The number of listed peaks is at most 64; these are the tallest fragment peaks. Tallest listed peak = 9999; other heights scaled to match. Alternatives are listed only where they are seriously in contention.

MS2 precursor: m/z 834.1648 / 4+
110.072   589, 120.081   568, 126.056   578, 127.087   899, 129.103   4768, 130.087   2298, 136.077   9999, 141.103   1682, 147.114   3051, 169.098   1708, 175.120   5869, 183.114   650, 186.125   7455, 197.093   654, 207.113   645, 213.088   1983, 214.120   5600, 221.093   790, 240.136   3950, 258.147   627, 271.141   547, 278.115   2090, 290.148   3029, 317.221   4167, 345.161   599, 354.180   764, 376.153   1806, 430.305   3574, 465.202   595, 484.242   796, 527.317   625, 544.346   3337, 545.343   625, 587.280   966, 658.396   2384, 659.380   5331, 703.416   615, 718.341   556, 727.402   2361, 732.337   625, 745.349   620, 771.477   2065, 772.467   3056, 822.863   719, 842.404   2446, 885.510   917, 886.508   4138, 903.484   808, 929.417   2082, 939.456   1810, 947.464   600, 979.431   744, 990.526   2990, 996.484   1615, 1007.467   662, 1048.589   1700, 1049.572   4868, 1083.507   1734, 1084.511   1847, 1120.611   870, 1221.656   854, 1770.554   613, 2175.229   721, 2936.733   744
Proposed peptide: YGYNAGEATHHAVDSAVNVGVTAYN(+0.98)INNIGIK, probability 45% / YGYNAGEATHHAVDSAVNVGVTAYNIN(+0.98)NIGIK, probability 35% / YGYNAGEATHHAVDSAVNVGVTAYNINN(+0.98)IGIK, probability 10%
The fragments leave the site open.
From protein: Spartin (SPART, Q8N0X7)
Protein positions: 579-610
Taxon: Homo sapiens
Measured neutral mass: 3332.630 Da
Matched peaks for the first candidate:
110.072   589 imm H, 120.081   568 unassigned, 126.056   578 unassigned, 127.087   899 unassigned, 129.103   4768 y1-H2O, 130.087   2298 y1-NH3, 136.077   9999 imm Y, 141.103   1682 unassigned, 147.114   3051 y1, 169.098   1708 unassigned, 175.120   5869 unassigned, 183.114   650 unassigned, 186.125   7455 unassigned, 197.093   654 unassigned, 207.113   645 unassigned, 213.088   1983 unassigned, 214.120   5600 unassigned, 221.093   790 b2, 240.136   3950 int(SAV-H2O), 258.147   627 int(SAV), 271.141   547 int(NVG), 278.115   2090 unassigned, 290.148   3029 unassigned, 317.221   4167 y3, 345.161   599 unassigned, 354.180   764 unassigned, 376.153   1806 unassigned, 430.305   3574 y4, 465.202   595 unassigned, 484.242   796 unassigned, 527.317   625 y5-NH3, 544.346   3337 y5, 545.343   625 unassigned, 587.280   966 unassigned, 658.396   2384 y6, 659.380   5331 unassigned, 703.416   615 unassigned, 718.341   556 unassigned, 727.402   2361 unassigned, 732.337   625 unassigned, 745.349   620 unassigned, 771.477   2065 y7, 772.467   3056 unassigned, 822.863   719 b16++, 842.404   2446 unassigned, 885.510   917 unassigned, 886.508   4138 y8, 903.484   808 unassigned, 929.417   2082 b18++, 939.456   1810 unassigned, 947.464   600 unassigned, 979.431   744 unassigned, 990.526   2990 unassigned, 996.484   1615 unassigned, 1007.467   662 b20++, 1048.589   1700 unassigned, 1049.572   4868 y9, 1083.507   1734 unassigned, 1084.511   1847 unassigned, 1120.611   870 y10, 1221.656   854 y11, 1770.554   613 unassigned, 2175.229   721 unassigned, 2936.733   744 unassigned

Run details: The sample derives from Homo sapiens. The proteins had been digested by trypsin. Acquired with HCD fragmentation.